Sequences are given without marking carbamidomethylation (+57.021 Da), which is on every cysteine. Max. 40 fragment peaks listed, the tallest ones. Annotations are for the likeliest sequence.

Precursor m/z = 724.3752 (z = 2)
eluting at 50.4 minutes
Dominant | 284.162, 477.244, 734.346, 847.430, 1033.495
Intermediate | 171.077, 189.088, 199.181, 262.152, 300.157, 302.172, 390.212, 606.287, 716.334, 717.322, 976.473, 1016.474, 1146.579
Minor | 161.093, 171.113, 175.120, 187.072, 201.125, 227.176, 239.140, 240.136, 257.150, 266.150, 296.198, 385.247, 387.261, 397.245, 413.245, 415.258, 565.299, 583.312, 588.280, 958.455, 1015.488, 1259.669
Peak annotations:
- 161.09: a2
- 171.08: b2-H2O
- 171.11: internal-LG
- 175.12: y1
- 187.07: internal-GE
- 189.09: b2
- 199.18: internal-LL-CO
- 201.13: internal-SL
- 227.18: internal-LL
- 262.15: y2
- 284.16: b3-H2O
- 300.16: internal-LGE
- 302.17: b3
- 387.26: a4
- 390.21: y3
- 397.25: b4-H2O
- 415.26: b4
- 477.24: y4
- 583.31: b6-H2O
- 588.28: y5-H2O
- 606.29: y5
- 716.33: y6-H2O
- 717.32: y6-NH3
- 734.35: y6
- 847.43: y7
- 958.46: y8-H2O
- 976.47: y8
- 1015.49: y9-H2O
- 1016.47: y9-NH3
- 1033.50: y9
- 1146.58: y10
- 1259.67: y11
Proposed sequence: TSLLGELQESQSR [99%]
Modifications: none | Elemental formula: C59H102N18O24 | Calculated mass: 1446.7314 Da | Backbone bonds with an ion: 11 of 12 | Observed mass: 1446.736 Da | Stretches of unproven order: T1-S2

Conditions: Biological source: Homo sapiens. MS/MS fragmentation: HCD.